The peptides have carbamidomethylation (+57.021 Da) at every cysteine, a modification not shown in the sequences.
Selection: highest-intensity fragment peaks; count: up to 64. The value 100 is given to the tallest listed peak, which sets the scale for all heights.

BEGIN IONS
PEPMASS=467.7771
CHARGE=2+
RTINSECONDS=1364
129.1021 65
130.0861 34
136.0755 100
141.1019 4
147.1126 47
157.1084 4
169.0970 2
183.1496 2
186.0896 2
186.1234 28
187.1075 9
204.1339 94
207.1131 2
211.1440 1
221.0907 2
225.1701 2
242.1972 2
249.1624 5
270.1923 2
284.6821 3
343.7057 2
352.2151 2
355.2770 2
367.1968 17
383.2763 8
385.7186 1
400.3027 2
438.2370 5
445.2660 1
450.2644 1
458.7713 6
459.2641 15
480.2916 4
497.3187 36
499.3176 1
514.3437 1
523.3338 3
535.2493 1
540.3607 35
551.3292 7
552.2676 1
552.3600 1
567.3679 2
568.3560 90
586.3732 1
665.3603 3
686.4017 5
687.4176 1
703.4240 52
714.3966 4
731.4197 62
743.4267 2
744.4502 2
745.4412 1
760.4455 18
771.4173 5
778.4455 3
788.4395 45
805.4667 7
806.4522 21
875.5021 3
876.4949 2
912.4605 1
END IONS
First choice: RLLNAYGK
ID confidence: 99%
Modified residues: none
Elemental formula: C42H71N13O11
Calculated mass: 933.5396 Da
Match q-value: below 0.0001
Species: Dicentrarchus labrax
Peaks accounted for: 129.1021 [y1-H2O] | 130.0861 [y1-NH3] | 136.0755 [Imm-Y] | 147.1126 [y1] | 186.1234 [y2-H2O] | 187.1075 [y2-NH3] | 204.1339 [y2] | 221.0907 [internal YG] | 242.1972 [a2] | 249.1624 [b4++] | 270.1923 [b2] | 284.6821 [b5++] | 355.2770 [a3] | 367.1968 [y3] | 383.2763 [b3] | 385.7186 [b7-H2O++] | 438.2370 [y4] | 458.7713 [precursor-H2O++] | 459.2641 [precursor-NH3++] | 480.2916 [b4-NH3] | 497.3187 [b4] | 535.2493 [y5-NH3] | 540.3607 [a5] | 551.3292 [b5-NH3] | 568.3560 [b5] | 665.3603 [y6] | 703.4240 [a6] | 714.3966 [b6-NH3] | 731.4197 [b6] | 760.4455 [a7] | 771.4173 [b7-NH3] | 778.4455 [y7] | 788.4395 [b7]

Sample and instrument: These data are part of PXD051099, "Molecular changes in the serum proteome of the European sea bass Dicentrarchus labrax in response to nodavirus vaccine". Species sampled: Dicentrarchus labrax. The sample: material: blood serum. enzyme=trypsin. Analysis was carried out on Orbitrap Exploris 480.